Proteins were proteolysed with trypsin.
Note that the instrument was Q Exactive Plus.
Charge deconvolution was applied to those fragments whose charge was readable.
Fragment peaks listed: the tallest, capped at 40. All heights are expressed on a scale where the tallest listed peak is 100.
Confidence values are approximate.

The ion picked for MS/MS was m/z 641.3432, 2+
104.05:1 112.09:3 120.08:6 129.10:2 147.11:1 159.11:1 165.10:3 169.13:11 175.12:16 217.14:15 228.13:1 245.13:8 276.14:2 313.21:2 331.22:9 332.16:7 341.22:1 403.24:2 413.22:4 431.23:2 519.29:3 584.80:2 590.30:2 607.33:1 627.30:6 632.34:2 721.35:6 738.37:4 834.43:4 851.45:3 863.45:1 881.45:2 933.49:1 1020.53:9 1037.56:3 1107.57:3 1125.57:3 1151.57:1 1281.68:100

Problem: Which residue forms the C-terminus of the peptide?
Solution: Residue: arginine (R).

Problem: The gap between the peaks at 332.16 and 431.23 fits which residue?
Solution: A difference of 99.07 is observed; it matches valine (V), residue mass 99.07.

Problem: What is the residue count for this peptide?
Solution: Its length is 10 residues.

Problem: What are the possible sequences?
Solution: LMSVIMFERR 99%

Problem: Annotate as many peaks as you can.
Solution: immonium M at 104.05, immonium R-17 at 112.09, immonium F at 120.08, y1 at 175.12, a2 at 217.14, b2 at 245.13, y2-18 at 313.21, y2 at 331.22, b3 at 332.16, a4 at 403.24, b4-18 at 413.22, b4 at 431.23, y8(2+) at 519.29, y9(2+) at 584.80, y4-17 at 590.30, y4 at 607.33, precursor-18(2+) at 632.34, y5-17 at 721.35, y5 at 738.37, y6-17 at 834.43, y6 at 851.45, y7-17 at 933.49, y8-17 at 1020.53, y8 at 1037.56, b9 at 1107.57, y9-17 at 1151.57, precursor at 1281.68

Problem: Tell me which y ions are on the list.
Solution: y1, y2, y4, y5, y6, y8 and y9.

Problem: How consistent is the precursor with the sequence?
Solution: Theoretical m/z 641.3439; mass error -1.2 ppm.

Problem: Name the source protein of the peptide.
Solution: Proteasome subunit beta (psmB1, A0A060HGL0), residues 90 to 99.